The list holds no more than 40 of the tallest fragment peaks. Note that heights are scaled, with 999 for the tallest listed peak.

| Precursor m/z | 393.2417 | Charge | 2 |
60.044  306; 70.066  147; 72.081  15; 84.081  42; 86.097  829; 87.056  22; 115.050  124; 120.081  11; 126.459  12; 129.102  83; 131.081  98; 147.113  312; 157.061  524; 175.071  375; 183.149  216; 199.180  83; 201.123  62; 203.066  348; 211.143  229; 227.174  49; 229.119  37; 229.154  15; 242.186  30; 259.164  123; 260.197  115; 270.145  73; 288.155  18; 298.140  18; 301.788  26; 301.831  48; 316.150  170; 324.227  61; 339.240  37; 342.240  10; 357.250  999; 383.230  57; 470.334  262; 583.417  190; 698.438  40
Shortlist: {"SDLLPLK": "50%", "SDLLPIK": "50%"}
Observed mass: 784.469 Da
Fragment matches, assuming the first:
a1	60.044
imm P	70.066
imm K-NH3	84.081
imm L/I	86.097
y1-H2O	129.102
y1	147.113
a2	175.071
internal LP-CO	183.149
internal LL-CO	199.180
internal DL-CO	201.123
b2	203.066
internal LP	211.143
internal LL	227.174
internal DL	229.119
y2-H2O	242.186
y2	260.197
a3	288.155
b3-H2O	298.140
b3	316.150
internal LLP	324.227
y3-H2O	339.240
y3	357.250
y4	470.334
y5	583.417
y6	698.438

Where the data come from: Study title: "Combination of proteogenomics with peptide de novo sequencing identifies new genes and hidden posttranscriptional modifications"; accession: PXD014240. Biological source: Sordaria macrospora. Conditions of this sample: strain: R19027 (wild type); genotype: wild type; genome: PRJNA391581; material: mycelium; time: 7 days; medium: BMM liquid medium; method: trypsin digestion, pH 8. Enzymatic digestion was performed using trypsin.